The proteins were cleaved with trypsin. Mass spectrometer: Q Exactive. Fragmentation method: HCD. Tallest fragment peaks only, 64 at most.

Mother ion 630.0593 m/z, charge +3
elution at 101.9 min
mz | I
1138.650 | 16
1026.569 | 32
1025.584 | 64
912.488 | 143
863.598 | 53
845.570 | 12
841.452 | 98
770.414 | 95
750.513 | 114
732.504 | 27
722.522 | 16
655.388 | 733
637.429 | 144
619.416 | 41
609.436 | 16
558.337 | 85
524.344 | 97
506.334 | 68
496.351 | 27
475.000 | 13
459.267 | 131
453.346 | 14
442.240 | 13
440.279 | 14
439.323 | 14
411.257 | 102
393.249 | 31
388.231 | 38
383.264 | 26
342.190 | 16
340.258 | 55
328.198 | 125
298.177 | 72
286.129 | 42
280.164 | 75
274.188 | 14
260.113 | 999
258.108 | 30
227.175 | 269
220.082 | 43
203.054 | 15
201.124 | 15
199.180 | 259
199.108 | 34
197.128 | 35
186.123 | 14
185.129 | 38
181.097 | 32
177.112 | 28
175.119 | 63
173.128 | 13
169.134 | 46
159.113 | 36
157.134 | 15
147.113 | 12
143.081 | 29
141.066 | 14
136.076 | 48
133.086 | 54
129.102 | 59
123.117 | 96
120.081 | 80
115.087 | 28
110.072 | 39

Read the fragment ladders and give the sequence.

The precursor appears at m/z 630.0593 with charge 3+; its neutral mass is 1887.156 Da.

y series, read from the C-terminus, starting from water plus a proton (19.018):
y1 175.119: +156.101 = R
y2 274.188: +99.069 = V
y3 388.231: +114.043 = N
y4 459.267: +71.036 = A
y5 558.337: +99.070 = V
y6 655.388: +97.051 = P
y7 770.414: +115.026 = D
y8 841.452: +71.038 = A
y9 912.488: +71.036 = A
y10 1025.584: +113.096 = L/I
y11 1138.650: +113.066 = L/I
Going from the last y ion to the whole peptide (MH+): 749.51 = an unresolved gap

b ladder (N-terminus first), start = proton (1.007):
b2 227.175: +226.168 = possibly L/I + L/I
b3 340.258: +113.083 = L/I
b 637.429: +297.171 = an unresolved gap
b 750.513: +113.084 = L/I
b 863.598: +113.085 = L/I

The steps fix [226.168]L[297.171]LLLAADPVANVR, where a mass stands for residues that they leave open. Leu and Ile weigh the same, so both are written L.

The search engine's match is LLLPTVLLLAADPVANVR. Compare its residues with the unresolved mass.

The gap of 226.168 is LL, calculated 226.168.
The gap of 297.171 is PTV, calculated 297.169.
Total: 1887.156 Da calculated, 1887.156 Da from the precursor.

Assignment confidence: almost certain
Fragment matches: y1 at 175.119; y2 at 274.188; y3 at 388.231; y4 at 459.267; y5 at 558.337; y6 at 655.388; y6²⁺ at 328.198; y7 at 770.414; y8 at 841.452; y9 at 912.488; y10 at 1025.584; y11 at 1138.650; b2 at 227.175; b3 at 340.258; b6 at 637.429; b7 at 750.513; b8 at 863.598; y4-NH3 at 442.240; b6-H2O at 619.416; b7-H2O at 732.504; a2 at 199.180; a6 at 609.436; a7 at 722.522; internal AA-CO at 115.087; internal AA at 143.081; internal LA-CO at 157.134; internal PV-CO at 169.134; internal TV-CO at 173.128; internal PT-H2O at 181.097; internal LA at 185.129; internal PV at 197.128; internal PT at 199.108; internal TV at 201.124; internal AAD at 258.108; internal PTV-H2O at 280.164; internal PTV at 298.177; internal LPTV at 411.257; internal PTVLL at 524.344